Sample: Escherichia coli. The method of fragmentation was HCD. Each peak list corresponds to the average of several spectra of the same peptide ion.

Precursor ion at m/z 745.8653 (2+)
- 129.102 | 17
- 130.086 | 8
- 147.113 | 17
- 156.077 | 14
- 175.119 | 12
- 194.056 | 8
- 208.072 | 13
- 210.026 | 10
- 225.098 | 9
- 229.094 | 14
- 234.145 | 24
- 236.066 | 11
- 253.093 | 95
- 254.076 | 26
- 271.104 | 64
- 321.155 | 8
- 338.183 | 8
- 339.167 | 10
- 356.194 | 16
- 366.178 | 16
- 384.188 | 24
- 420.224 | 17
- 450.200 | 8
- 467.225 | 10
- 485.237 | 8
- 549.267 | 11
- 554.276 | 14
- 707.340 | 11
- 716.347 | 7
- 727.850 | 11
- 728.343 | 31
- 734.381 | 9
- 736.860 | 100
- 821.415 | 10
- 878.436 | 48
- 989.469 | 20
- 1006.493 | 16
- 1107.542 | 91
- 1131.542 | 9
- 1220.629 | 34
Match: (ac)-NNITQGSGKEWSK (prob. 99%)
Elemental formula: C63H99N19O23
Calculated mass: 1489.7161 Da
Order taken from the database: N1-N2, G8-K9
Fragment assignments:
129.102  y(1)-18
130.086  y(1)-17
147.113  y(1)
234.145  y(2)
253.093  b(2)-18
254.076  b(2)-17
271.104  b(2)
356.194  a(3)
366.178  b(3)-18
384.188  b(3)
420.224  y(3)
467.225  b(4)-18
485.237  b(4)
549.267  y(4)
554.276  y(10)^2
734.381  y(6)
736.860  precursor-18^2
821.415  y(7)
878.436  y(8)
989.469  y(9)-17
1006.493  y(9)
1107.542  y(10)
1220.629  y(11)